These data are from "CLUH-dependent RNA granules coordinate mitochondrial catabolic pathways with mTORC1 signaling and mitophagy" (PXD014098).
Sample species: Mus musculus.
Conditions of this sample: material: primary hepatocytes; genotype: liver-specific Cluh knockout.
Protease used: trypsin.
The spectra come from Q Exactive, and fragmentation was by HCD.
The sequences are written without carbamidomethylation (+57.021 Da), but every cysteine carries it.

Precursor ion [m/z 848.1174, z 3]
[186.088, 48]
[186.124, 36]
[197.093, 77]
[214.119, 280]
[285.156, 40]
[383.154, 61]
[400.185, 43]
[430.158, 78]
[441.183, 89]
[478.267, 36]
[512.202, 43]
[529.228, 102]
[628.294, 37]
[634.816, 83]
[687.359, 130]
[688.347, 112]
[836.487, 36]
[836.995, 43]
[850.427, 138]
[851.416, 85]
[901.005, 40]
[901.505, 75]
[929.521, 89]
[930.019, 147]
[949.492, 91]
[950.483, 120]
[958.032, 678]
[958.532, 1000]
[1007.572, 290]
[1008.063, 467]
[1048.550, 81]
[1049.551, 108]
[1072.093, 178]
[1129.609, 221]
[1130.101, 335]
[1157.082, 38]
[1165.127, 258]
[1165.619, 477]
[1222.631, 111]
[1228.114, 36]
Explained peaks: 958.532 [y17^2+ iso1] | 958.032 [y17^2+] | 1165.619 [y21^2+ iso1] | 1007.572 [y18^2+] | 214.119 [b2] | 1165.127 [y21^2+] | 1129.609 [y20^2+] | 1072.093 [y19^2+] | 930.019 [y16^2+ iso1] | 850.427 [y6] | 687.359 [y5] | 529.228 [b5] | 949.492 [y7] | 929.521 [y16^2+] | 634.816 [b13^2+] | 1048.550 [y8] | 430.158 [int NADE] | 197.093 [b2-17] | 901.505 [y15^2+ iso1] | 383.154 [b4-17] | 186.088 [int NA] | 836.995 [y14^2+ iso1] | 512.202 [b5-17] | 400.185 [b4] | 285.156 [b3] | 901.005 [y15^2+] | 628.294 [b6] | 836.487 [y14^2+] | 186.124 [a2]
Likeliest peptide: VNADEVGGEALGRLLVVYPWTQR
Confidence: firm
Elemental formula: C114H180N32O34
Error: -1.4 ppm
Explained intensity: 76%
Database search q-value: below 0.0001
Precursor neutral mass: 2541.330 Da
Order taken from the database: V1-N2, A10-R13, P19-R23